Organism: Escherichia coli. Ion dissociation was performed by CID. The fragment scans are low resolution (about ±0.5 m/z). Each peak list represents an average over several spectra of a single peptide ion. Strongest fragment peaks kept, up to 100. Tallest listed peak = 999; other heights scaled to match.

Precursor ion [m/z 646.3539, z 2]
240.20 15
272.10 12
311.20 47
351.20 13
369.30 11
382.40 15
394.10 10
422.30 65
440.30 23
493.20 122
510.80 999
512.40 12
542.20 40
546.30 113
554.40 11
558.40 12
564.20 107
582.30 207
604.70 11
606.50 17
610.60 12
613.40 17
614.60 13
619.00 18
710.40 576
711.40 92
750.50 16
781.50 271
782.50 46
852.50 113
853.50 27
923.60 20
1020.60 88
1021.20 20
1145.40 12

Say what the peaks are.
542.20 is y6, 710.40 is y8, 781.50 is y9, 852.50 is y10, 1020.60 is y12, 510.80 is y12²⁺, 546.30 is y13²⁺, 272.10 is b3, 440.30 is b5, 582.30 is b7, 351.20 is b4-H2O, 422.30 is b5-H2O, 493.20 is b6-H2O, 564.20 is b7-H2O, 711.40 is y8 13C, 782.50 is y9 13C, 853.50 is y10 13C

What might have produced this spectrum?
EAAPAAAPAPAAGVK
Assignment confidence: 0.99